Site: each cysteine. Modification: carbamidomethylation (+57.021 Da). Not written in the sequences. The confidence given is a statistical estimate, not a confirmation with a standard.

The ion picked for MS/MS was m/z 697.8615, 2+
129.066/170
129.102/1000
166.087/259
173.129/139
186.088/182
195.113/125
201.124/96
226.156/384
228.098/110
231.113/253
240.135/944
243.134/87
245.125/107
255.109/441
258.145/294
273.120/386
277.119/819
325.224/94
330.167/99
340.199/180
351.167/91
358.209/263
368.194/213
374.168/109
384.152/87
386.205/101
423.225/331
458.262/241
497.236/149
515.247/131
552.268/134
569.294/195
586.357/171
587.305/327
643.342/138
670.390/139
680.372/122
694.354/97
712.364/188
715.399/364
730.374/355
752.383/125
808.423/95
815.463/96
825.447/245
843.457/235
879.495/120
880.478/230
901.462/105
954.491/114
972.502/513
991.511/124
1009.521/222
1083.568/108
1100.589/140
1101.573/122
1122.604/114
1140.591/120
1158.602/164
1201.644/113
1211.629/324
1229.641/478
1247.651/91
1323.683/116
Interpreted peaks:
129.07 → b2
166.09 → y1
173.13 → internal-SI-CO
186.09 → b3
201.12 → internal-SI
240.14 → internal-EK-H2O
243.13 → internal-IE
245.13 → a4
255.11 → b4-H2O
258.15 → internal-EK
273.12 → b4
277.12 → y2-H2O
330.17 → internal-SIE
358.21 → a5
368.19 → b5-H2O
386.21 → b5
423.23 → y3
458.26 → internal-SIEK
497.24 → b6-H2O
515.25 → b6
552.27 → y4
643.34 → b7
712.36 → b8-H2O
730.37 → b8
752.38 → y6
815.46 → a9
825.45 → b9-H2O
843.46 → b9
880.48 → y7
954.49 → b10-H2O
972.50 → b10
991.51 → y8-H2O
1009.52 → y8
1083.57 → b11-NH3
1100.59 → b11
1122.60 → y9
1201.64 → a12
1211.63 → b12-H2O
1229.64 → b12
1323.68 → y12
Candidates, best first:
1. AGGSIEKSIEKEF	0.99
Modified residues: none
Molecular formula: C61H99N15O22
Precursor error: -0.3 ppm
Matched intensity: 67%
Protein match: Annexin (nex-1, G5EEA8)
Location: 215-227
Organism: Caenorhabditis elegans
Observed mass: 1393.708 Da
Order not fixed by the main ion series: none

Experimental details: The specimen is from Caenorhabditis elegans. Sample conditions: strain: syp-4::ha(ie29); gfp::cosa-1(meIs8); genotype: HA-tagged SYP-4, GFP-tagged COSA-1; material: meiotic nuclei from germline; time: young adult (48 hours after L1); medium: peptone-enriched nematode growth medium with E. coli OP50; treatment: bait: anti-HA antibody (SYP-4::HA); extract: anti-HA immunoprecipitation, in-gel digestion. For digestion, chymotrypsin was used.